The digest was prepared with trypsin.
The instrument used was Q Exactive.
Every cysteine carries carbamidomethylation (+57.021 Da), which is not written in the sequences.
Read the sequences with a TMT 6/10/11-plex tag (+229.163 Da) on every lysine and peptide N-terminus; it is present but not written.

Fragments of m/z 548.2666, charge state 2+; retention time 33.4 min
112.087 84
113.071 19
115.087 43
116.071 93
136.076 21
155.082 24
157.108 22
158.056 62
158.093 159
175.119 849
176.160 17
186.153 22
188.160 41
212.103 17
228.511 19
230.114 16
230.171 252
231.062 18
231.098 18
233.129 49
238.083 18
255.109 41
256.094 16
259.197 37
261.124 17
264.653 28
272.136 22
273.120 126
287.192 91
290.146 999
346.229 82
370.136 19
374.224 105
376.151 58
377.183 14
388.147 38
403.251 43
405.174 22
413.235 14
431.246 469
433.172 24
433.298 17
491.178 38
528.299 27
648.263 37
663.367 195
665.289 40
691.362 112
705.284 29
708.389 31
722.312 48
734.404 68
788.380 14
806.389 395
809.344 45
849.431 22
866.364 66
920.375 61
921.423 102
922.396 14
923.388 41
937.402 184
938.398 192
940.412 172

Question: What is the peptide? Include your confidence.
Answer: GSGPYDDR (0.99)

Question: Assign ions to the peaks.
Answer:
112.087	immonium R-NH3
136.076	immonium Y
155.082	GP internal
157.108	y_1-H2O
158.093	y_1-NH3
175.119	y_1
230.171	tag ion
231.062	DD internal
233.129	PY-CO internal
259.197	a_1
261.124	PY internal
272.136	y_2-H2O
273.120	y_2-NH3
287.192	b_1
290.146	y_2
346.229	a_2
374.224	b_2
376.151	PYD internal
388.147	y_3-NH3
403.251	a_3
405.174	y_3
413.235	b_3-H2O
431.246	b_3
433.172	GPYD internal
491.178	PYDD internal
528.299	b_4
648.263	y_5-NH3
663.367	a_5
665.289	y_5
691.362	b_5
705.284	y_6-NH3
722.312	y_6
788.380	b_6-H2O
806.389	b_6
809.344	y_7
921.423	b_7

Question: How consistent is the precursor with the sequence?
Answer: The error is -0.8 ppm, given a calculated m/z of 548.2670.

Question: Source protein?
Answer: Vacuolar transporter chaperone complex subunit 1 (VTC1, P40046), residues 91 to 98.

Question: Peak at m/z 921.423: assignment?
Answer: m/z 921.423, ion b_7, the first 7 residues (GSGPYDD), charge 1+.